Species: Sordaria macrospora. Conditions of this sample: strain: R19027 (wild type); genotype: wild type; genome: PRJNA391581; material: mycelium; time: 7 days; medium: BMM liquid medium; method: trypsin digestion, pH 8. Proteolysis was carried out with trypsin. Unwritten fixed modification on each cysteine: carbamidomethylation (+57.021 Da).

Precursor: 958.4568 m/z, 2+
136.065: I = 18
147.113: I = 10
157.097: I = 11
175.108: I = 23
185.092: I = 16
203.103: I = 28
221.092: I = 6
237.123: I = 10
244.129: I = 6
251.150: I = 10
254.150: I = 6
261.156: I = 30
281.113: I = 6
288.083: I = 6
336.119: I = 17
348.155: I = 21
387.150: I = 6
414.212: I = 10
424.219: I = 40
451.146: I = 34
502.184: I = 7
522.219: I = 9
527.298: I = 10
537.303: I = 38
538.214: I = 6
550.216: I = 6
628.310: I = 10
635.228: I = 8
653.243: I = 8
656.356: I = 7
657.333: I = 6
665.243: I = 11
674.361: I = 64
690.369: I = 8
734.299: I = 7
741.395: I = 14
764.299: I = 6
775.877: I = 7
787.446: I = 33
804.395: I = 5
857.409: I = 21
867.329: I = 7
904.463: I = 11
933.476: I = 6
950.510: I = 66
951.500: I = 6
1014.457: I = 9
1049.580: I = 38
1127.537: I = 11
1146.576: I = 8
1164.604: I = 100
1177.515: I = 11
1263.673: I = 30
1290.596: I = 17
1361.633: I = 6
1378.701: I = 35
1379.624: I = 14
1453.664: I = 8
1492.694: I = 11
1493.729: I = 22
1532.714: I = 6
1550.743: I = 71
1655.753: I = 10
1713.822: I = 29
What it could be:
1) TTYGDDVDVYLHLYNK	99%
Modified residues: none | Elemental formula: C87H126N20O29 | Mass error: -0.5 ppm | Species: Sordaria macrospora | Precursor neutral mass: 1914.899 Da | Order not fixed by the main ion series: none
Fragment matches: y1+ = 147.11, a2+ = 175.11, b2-H2O+ = 185.09, b2+ = 203.10, internal-YG = 221.09, y2-NH3+ = 244.13, internal-LH = 251.15, y2+ = 261.16, internal-GDD = 288.08, internal-YGD = 336.12, b3-H2O+ = 348.16, internal-GDDV = 387.15, internal-YLH = 414.21, y3+ = 424.22, internal-YGDD = 451.15, internal-YLHL = 527.30, y4+ = 537.30, b5+ = 538.21, b6-H2O+ = 635.23, b6+ = 653.24, y5-NH3+ = 657.33, y5+ = 674.36, b7-H2O+ = 734.30, y13++ = 775.88, y6+ = 787.45, y14++ = 857.41, b8+ = 867.33, y7-NH3+ = 933.48, y7+ = 950.51, y8+ = 1049.58, y9+ = 1164.60, y10+ = 1263.67, y11+ = 1378.70, b13+ = 1492.69, y12+ = 1493.73, y13+ = 1550.74, b14+ = 1655.75, y14+ = 1713.82